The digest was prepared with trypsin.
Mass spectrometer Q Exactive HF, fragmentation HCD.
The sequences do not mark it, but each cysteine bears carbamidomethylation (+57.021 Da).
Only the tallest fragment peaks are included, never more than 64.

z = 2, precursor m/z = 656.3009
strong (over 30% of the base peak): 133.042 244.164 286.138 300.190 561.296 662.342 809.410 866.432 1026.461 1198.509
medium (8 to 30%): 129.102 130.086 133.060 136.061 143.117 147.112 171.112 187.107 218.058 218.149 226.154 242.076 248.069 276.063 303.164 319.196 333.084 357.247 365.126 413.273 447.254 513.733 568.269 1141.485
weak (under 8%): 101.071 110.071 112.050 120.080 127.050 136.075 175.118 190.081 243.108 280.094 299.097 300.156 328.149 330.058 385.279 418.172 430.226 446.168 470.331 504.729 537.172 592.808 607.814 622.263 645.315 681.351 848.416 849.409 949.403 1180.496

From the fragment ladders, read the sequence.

Precursor m/z = 656.3009, charge = 2+, neutral mass = 1310.587 Da.

For the y series, read from the C-terminus and start from water plus a proton (19.018):
y1 147.112: +128.094 = K
y2 218.149: +71.037 = A
y3 319.196: +101.047 = T
y4 447.254: +128.058 = Q
y5 561.296: +114.042 = N
y6 662.342: +101.046 = T
y7 809.410: +147.068 = F
y8 866.432: +57.022 = G
y9 1026.461: +160.029 = C(+57.02)
y10 1141.485: +115.024 = D
y11 1198.509: +57.024 = G
How far from the last y ion to MH+? 113.09 = L/I

b ions in order from the N-terminus, measured from a proton (1.007):
b2 171.112: +170.105 = a gap, perhaps A + V, or G + L/I
b3 286.138: +115.026 = D
b4 446.168: +160.030 = C(+57.02)

The spectrum is assigned to LGDCGFTNQTAK, calculated mass 1310.593 Da. These steps cannot tell L from I.

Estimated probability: 0.99
Peak assignments:
- 101.071: Q immonium
- 120.080: F immonium
- 129.102: y(1)-H2O
- 130.086: y(1)-NH3
- 133.042: C(cam) immonium
- 143.117: a(2)
- 147.112: y(1)
- 171.112: b(2)
- 218.058: int CG
- 218.149: y(2)
- 243.108: int NQ
- 248.069: int DC-CO
- 276.063: int DC
- 286.138: b(3)
- 319.196: y(3)
- 333.084: int GDC
- 365.126: int CGF
- 418.172: a(4)
- 430.226: y(4)-NH3
- 446.168: b(4)
- 447.254: y(4)
- 504.729: y(9)-H2O²⁺
- 513.733: y(9)²⁺
- 561.296: y(5)
- 645.315: y(6)-NH3
- 662.342: y(6)
- 809.410: y(7)
- 848.416: y(8)-H2O
- 849.409: y(8)-NH3
- 866.432: y(8)
- 1026.461: y(9)
- 1141.485: y(10)
- 1180.496: y(11)-H2O
- 1198.509: y(11)